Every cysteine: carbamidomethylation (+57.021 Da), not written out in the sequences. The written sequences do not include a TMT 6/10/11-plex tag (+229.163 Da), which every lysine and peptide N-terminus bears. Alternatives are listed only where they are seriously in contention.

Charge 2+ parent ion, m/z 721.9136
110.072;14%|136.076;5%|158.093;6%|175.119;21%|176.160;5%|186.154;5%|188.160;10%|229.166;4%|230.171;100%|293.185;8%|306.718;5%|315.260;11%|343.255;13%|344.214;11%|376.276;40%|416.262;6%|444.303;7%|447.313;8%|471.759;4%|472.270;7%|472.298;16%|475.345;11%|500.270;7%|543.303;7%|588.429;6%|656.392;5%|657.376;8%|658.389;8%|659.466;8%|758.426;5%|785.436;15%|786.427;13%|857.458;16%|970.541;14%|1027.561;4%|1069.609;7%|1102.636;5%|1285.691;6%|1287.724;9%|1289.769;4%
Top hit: NQALELEQLR
Confidence in the match: very strong, 99%
Modifications: only the fixed ones; Formula: C59[13C]4H108N17[15N]O20; Matched intensity: 41%; Backbone bonds with an ion: 7 of 9; Source protein: Synemin (Synm, Q70IV5); Residues: 239-248; Organism: Mus musculus; Order taken from the database: L6-E7, Q8-L9
Fragment matches: 175.119 is y1, 416.262 is y3, 658.389 is y5, 344.214 is b1, 472.270 is b2, 543.303 is b3, 656.392 is b4, 785.436 is b5, 1027.561 is b7, 158.093 is y1-NH3, 230.171 is intact tag

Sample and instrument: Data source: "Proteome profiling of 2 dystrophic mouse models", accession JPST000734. Sample from Mus musculus. Sample details: strain: C57BL/6 background; material: tibialis anterior muscle; health: mixed: healthy and Duchenne muscular dystrophy models; time: 16 weeks of age; multiplexed genotypes: wild type, mdx, mdx52 (3 mice each); fraction: IEF fraction 55. Peptides were produced with trypsin as the protease. Which instrument and fragmentation? Q Exactive and HCD.